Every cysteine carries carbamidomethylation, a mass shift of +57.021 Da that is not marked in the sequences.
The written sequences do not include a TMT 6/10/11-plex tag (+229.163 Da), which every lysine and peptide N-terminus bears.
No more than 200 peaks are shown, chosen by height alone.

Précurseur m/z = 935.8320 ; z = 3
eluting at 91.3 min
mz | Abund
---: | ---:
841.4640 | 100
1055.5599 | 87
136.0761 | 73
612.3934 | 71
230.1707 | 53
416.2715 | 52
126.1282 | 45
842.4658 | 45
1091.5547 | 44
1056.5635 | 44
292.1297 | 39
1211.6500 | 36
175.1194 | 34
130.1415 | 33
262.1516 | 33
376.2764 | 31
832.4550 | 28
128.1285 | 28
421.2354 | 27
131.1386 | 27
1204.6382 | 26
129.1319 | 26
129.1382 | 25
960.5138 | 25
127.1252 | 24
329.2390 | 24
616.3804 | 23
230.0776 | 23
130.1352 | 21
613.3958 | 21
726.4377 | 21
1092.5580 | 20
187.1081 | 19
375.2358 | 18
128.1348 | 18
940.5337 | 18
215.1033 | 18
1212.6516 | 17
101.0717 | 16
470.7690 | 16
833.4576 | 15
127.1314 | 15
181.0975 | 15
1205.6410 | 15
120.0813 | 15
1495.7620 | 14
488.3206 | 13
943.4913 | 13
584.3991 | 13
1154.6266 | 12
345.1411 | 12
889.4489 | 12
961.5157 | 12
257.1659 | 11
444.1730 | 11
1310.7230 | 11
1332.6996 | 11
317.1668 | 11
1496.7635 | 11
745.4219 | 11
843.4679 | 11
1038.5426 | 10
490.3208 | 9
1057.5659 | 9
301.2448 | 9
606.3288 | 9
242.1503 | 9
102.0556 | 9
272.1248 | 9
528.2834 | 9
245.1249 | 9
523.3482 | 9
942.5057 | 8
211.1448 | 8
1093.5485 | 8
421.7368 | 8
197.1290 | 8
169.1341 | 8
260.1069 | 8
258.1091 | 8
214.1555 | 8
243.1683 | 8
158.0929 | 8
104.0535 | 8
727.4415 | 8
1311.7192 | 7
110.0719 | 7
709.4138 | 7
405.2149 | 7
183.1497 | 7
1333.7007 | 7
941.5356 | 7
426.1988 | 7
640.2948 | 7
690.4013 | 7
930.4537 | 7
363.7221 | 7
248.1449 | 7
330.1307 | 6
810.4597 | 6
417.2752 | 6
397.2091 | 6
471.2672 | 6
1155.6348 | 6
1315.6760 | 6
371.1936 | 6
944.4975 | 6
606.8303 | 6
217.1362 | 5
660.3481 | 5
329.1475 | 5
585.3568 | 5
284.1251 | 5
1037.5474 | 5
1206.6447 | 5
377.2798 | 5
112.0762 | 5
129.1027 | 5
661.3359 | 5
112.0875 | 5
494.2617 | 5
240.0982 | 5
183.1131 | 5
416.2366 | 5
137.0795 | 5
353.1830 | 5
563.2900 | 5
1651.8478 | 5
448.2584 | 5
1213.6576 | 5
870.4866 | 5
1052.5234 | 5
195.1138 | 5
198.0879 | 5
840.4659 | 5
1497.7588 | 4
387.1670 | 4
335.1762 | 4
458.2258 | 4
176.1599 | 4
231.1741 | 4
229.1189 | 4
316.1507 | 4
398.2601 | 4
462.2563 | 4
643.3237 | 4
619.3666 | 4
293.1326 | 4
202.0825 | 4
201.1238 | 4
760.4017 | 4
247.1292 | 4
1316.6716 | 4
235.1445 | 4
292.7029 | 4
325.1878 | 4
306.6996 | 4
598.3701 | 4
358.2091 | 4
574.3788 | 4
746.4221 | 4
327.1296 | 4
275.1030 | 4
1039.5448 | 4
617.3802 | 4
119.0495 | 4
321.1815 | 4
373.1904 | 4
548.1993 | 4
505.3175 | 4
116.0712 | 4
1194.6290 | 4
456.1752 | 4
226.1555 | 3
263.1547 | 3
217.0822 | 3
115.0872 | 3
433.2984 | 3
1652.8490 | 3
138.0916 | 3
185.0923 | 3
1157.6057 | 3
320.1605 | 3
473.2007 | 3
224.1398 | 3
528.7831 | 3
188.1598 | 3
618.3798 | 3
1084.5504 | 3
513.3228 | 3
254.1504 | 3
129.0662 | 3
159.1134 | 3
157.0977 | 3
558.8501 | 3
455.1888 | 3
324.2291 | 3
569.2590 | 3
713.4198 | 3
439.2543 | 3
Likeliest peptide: VSPVNDVDVGVYQLMQSEQLLSR
Reliability: 0.99
PTMs: only the fixed ones | Molecular formula: C119[13C]4H202N31[15N]O40S | Theoretical neutral mass: 2804.4581 Da | Intensity explained: 79% | Bonds covered: 22 of 22 | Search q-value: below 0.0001 | Protein: Charged multivesicular body protein 7 (Chmp7, Q8R1T1) | Residues: 231-253 | Observed mass: 2804.474 Da | Stretches of unproven order: none
Interpreted peaks:
y1+: 175.12
y2+: 262.15
y3+: 375.24
y4+: 488.32
y5+: 616.38
y6+: 745.42
y7+: 832.46
y8+: 960.51
y9+: 1091.55
y10+: 1204.64
y11+: 1332.70
y12+: 1495.76
y14+: 1651.85
b1+: 329.24
b2+: 416.27
b3+: 513.32
b4+: 612.39
b5+: 726.44
b6+: 841.46
b7+: 940.53
b8+: 1055.56
b9+: 1154.63
b10+: 1211.65
b11+: 1310.72
y1-NH3+: 158.09
y2-NH3+: 245.12
y3-NH3+: 358.21
y5-H2O+: 598.37
y8-H2O+: 942.51
y8-NH3+: 943.49
y11-NH3+: 1315.68
b2-H2O+: 398.26
b5-NH3+: 709.41
b8-H2O+: 1037.55
b8-NH3+: 1038.54
b10-NH3+: 1194.63
a1+: 301.24
a4+: 584.40
internal VG-CO: 129.10
internal VG: 157.10
internal PV-CO: 169.13
internal LS-H2O: 183.11
internal SP: 185.09
internal DV-CO: 187.11
internal PV: 197.13
internal LS: 201.12
internal ND-CO: 202.08
internal QL-CO: 214.16
internal DV: 215.10
internal SE: 217.08
internal ND: 230.08
internal EQ-H2O: 240.10
internal QL: 242.15
internal EQ: 258.11
internal MQ: 260.11
internal DVG: 272.12
internal YQ: 292.13
internal GVY: 320.16
internal QSE-H2O: 327.13
internal VND: 329.15
internal DVD: 330.13
internal QSE: 345.14
internal EQL-H2O: 353.18
internal EQL: 371.19
internal QLM: 373.19
internal YQL: 405.21
internal PVND: 426.20
internal NDVD: 444.17
internal SEQL: 458.23
internal QSEQ: 473.20
internal PVNDVD: 640.29
imm. Q: 101.07
imm. E: 102.06
imm. M: 104.05
imm. R-NH3: 112.09
imm. Y: 136.08
whole tag: 230.17
reporter ion: 126.13
reporter ion: 127.13
reporter ion: 127.13
reporter ion: 128.13
reporter ion: 128.13
reporter ion: 129.13
reporter ion: 129.14
reporter ion: 130.14
reporter ion: 130.14
reporter ion: 131.14
imm. Y iso1: 137.08
whole tag iso1: 231.17
y2+ iso1: 263.15
internal YQ iso1: 293.13
b2+ iso1: 417.28
b4+ iso1: 613.40
y5+ iso1: 617.38
b5+ iso1: 727.44
y6+ iso1: 746.42
y7+ iso1: 833.46
b6+ iso1: 842.47
b6+ iso2: 843.47
b7+ iso1: 941.54
y8-NH3+ iso1: 944.50
y8+ iso1: 961.52
b8-NH3+ iso1: 1039.54
b8+ iso1: 1056.56
b8+ iso2: 1057.57
y9+ iso1: 1092.56
b9+ iso1: 1155.63
y10+ iso1: 1205.64
y10+ iso2: 1206.64
b10+ iso1: 1212.65
b10+ iso2: 1213.66
b11+ iso1: 1311.72
y11-NH3+ iso1: 1316.67
y11+ iso1: 1333.70
y12+ iso1: 1496.76
y12+ iso2: 1497.76
y14+ iso1: 1652.85

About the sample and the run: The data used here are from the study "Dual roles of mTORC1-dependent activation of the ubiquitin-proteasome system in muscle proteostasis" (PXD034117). The specimen is from Mus musculus. The proteins had been digested by trypsin. Data were collected on Q Exactive HF.